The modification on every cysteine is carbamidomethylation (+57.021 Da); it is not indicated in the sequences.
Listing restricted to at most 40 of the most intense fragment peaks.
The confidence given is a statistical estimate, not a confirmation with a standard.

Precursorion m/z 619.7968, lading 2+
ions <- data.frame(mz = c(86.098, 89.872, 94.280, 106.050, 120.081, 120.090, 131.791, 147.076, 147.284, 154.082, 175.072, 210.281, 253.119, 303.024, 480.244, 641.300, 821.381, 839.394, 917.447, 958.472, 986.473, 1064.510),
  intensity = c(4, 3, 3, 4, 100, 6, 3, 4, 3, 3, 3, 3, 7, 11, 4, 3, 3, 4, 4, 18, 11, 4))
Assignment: SSFYRPTFFS
Probability: 0.99
Close rivals: nothing close
Mods: none; Chemical formula: C60H79N13O16; Monoisotopic mass: 1237.5768 Da; Precursor mass error: +1.8 ppm; Share of listed intensity explained: 80%; Bond coverage: 6 of 9; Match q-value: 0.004; Precursor neutral mass: 1237.579 Da; Cleavage: one end was not made by the enzyme; Order taken from the database: Y4-R5, P6-T7
Peak annotations: 106.050: y1, 120.081: imm F, 147.076: a2, 175.072: b2, 253.119: y2, 641.300: b5, 821.381: b7-H2O, 839.394: b7, 917.447: y7, 958.472: a8, 986.473: b8, 1064.510: y8

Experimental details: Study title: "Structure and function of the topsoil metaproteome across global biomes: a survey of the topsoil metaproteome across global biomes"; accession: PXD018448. Experimental condition: organism: soil microbial community; material: topsoil (0-10 cm, composite); extract: SDS boiling extraction, in-gel tryptic digest. The protease used was trypsin. Instrument = Q Exactive; fragmentation = HCD.